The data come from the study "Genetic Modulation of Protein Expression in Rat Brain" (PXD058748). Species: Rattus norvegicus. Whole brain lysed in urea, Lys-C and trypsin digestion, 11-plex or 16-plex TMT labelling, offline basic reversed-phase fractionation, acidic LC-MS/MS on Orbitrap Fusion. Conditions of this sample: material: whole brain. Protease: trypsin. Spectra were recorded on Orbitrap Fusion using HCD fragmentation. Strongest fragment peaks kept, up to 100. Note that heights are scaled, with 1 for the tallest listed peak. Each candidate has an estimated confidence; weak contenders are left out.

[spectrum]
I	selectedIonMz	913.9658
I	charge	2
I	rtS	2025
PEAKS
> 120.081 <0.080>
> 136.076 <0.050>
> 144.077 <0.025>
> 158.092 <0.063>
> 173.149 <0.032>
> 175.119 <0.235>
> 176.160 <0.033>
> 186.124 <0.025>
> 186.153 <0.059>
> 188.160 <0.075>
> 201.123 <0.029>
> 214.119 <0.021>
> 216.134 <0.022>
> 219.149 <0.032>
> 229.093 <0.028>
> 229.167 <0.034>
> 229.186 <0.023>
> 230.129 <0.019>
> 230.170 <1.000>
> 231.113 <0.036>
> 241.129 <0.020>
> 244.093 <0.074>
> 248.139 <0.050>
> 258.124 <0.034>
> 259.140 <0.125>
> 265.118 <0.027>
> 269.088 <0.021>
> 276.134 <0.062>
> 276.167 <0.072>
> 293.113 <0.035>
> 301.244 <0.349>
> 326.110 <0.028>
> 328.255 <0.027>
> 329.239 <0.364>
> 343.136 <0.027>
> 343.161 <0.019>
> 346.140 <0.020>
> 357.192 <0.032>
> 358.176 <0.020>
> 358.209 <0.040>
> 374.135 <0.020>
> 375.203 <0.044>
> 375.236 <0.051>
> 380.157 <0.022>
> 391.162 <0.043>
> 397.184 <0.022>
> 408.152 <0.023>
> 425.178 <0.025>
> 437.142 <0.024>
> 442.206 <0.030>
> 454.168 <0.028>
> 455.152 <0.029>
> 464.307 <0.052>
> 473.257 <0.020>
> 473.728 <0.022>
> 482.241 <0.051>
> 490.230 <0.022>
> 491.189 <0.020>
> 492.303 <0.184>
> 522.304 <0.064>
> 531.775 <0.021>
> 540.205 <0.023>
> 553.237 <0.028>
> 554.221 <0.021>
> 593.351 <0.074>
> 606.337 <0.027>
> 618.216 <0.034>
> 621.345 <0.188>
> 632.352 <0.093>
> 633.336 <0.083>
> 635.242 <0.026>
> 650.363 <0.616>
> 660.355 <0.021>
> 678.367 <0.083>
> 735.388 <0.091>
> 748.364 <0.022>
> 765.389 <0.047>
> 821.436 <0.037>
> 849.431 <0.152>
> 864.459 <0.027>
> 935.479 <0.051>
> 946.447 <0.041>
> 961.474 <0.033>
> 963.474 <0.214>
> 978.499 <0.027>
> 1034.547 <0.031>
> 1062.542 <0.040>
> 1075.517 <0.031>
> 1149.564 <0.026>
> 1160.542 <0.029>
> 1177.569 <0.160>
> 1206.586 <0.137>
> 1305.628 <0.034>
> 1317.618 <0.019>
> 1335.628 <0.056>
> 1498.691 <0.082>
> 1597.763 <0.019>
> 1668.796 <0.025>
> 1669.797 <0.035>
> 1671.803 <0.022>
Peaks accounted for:
y1: 175.119
y2: 276.167
y3: 375.236
y4: 522.304
y5: 650.363
y6: 765.389
y7: 864.459
y8: 978.499
y10: 1149.564
y11: 1206.586
y12: 1335.628
y13: 1498.691
b1: 329.239
b2: 492.303
b3: 621.345
b4: 678.367
b5: 735.388
b6: 849.431
b7: 963.474
b8: 1062.542
b9: 1177.569
b10: 1305.628
y1-NH3: 158.092
y2-NH3: 259.140
y3-NH3: 358.209
y5-H2O: 632.352
y5-NH3: 633.336
y6-NH3: 748.364
y8-NH3: 961.474
y9-NH3: 1075.517
y12-H2O: 1317.618
b4-H2O: 660.355
b7-NH3: 946.447
b9-NH3: 1160.542
a1: 301.244
a2: 464.307
a3: 593.351
a6: 821.436
a7: 935.479
a8: 1034.547
int. NV-CO: 186.124
int. VT: 201.123
int. NV: 214.119
int. NN: 229.093
int. DQ: 244.093
int. QF-CO: 248.139
int. YE-CO: 265.118
int. QF: 276.134
int. YE: 293.113
int. GGNN: 343.136
int. VDQ: 343.161
int. QFV: 375.203
int. DQF: 391.162
int. VDQF: 490.230
imm. F: 120.081
imm. Y: 136.076
tag ion: 230.170
Sequence: [+229.1629]-VYEGGNNVDQFVTR
Confidence: 99%
Mods: a TMT 6/10/11-plex tag on the N-terminus | Molecular formula: C77[13C]4H124N21[15N]O26 | Precursor error: +0.5 ppm | Explained intensity: 83% | Bonds covered: 13 of 13 | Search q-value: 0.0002 | Protein: N-terminal EF-hand calcium-binding protein 2 (Necab2, F1LQY6) | Neutral mass: 1825.917 Da